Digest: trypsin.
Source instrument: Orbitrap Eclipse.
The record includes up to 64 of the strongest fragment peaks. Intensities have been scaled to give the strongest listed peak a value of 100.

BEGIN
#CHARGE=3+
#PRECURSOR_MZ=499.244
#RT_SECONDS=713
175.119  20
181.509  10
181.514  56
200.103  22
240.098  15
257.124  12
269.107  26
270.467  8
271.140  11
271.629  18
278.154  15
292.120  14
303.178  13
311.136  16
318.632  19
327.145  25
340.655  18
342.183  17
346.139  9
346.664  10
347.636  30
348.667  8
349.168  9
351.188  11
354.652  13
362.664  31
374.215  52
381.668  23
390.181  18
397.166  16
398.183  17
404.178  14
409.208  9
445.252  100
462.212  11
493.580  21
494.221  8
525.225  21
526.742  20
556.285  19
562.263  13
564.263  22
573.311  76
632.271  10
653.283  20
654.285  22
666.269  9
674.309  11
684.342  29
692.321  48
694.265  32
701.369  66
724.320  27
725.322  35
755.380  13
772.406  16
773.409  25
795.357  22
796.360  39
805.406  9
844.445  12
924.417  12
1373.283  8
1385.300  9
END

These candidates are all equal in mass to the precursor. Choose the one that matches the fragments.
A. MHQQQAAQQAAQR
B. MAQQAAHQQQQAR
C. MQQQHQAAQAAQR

MHQQQAAQQAAQR, candidate A.

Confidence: very strong
Assigned peaks: y1 at 175.119, int QA at 200.103, int QQ at 257.124, b2 at 269.107, int QAA at 271.140, y2 at 303.178, b5-NH3++ at 318.632, b5++ at 327.145, y6++ at 351.188, b6++ at 362.664, y3 at 374.215, b3 at 397.166, b7++ at 398.183, y4 at 445.252, b8++ at 462.212, b4 at 525.225, y5-NH3 at 556.285, y5 at 573.311, b5 at 653.283, y6-NH3 at 684.342, y6 at 701.369, b6 at 724.320, y7-NH3 at 755.380, y7 at 772.406, b7 at 795.357